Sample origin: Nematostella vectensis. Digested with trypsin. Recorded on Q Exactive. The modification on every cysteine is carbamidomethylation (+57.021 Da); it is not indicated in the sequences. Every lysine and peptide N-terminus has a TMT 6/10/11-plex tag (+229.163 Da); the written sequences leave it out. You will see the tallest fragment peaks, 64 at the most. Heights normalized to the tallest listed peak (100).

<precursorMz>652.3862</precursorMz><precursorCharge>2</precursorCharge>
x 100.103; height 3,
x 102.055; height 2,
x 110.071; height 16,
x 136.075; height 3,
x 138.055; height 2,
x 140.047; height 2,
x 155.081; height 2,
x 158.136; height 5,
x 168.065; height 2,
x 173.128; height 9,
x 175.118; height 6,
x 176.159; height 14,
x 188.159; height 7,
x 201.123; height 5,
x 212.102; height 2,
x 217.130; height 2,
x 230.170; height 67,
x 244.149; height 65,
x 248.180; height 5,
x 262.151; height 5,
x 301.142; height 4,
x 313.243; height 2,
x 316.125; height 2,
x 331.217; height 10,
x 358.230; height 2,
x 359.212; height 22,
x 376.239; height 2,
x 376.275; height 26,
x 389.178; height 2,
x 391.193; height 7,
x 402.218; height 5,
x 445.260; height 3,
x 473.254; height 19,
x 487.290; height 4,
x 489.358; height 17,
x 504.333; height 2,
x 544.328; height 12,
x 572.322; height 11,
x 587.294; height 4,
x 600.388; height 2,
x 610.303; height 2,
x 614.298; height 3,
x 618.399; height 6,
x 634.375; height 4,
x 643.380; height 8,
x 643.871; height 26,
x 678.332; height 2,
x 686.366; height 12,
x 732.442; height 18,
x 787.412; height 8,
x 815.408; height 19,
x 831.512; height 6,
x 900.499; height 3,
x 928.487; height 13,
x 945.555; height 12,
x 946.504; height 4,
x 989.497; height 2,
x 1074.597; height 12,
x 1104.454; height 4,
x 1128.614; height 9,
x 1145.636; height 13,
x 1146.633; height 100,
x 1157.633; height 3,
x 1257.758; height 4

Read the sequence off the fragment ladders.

A neutral mass of 1302.758 Da follows from the precursor at m/z 652.3862 with charge 2+.

From the C-terminus, the y series, with water plus one proton (19.018) as its origin:
y1 376.275: +357.257 = K(+229.16)
y2 489.358: +113.083 = L/I
y3 618.399: +129.041 = E
y4 732.442: +114.043 = N
y5 831.512: +99.070 = V
y6 945.555: +114.043 = N
Whole peptide (MH+) minus the last y ion: 358.21 = E with the terminal +229.16

Reading from the N-terminal end, the b series starts at a proton (1.007):
b1 359.212: +358.205 = E with the terminal +229.16
b2 473.254: +114.042 = N
b3 572.322: +99.068 = V
b4 686.366: +114.044 = N
b5 815.408: +129.042 = E
b6 928.487: +113.079 = L/I
Subtracting water and the last b ion from MH+: 357.27 = K(+229.16)

The peptide ENVNELK is the match, with a theoretical mass of 1302.755 Da. Caveat: nothing in these steps tells L from I.

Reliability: high, 99%
Peak assignments: y1 +K at 376.275 | y2 +L at 489.358 | y3 +E at 618.399 | y4 +N at 732.442 | y5 +V at 831.512 | y6 +N at 945.555 | b1 +E at 359.212 | b2 +N at 473.254 | b3 +V at 572.322 | b4 +N at 686.366 | b5 +E at 815.408 | b6 +L at 928.487 | y3-H2O at 600.388 | a1 at 331.217 | a2 at 445.260 | a3 at 544.328 | a5 at 787.412 | a6 at 900.499 | p-H2O²⁺ at 643.380 | p-NH3²⁺ at 643.871 | imm. E at 102.055 | whole tag at 230.170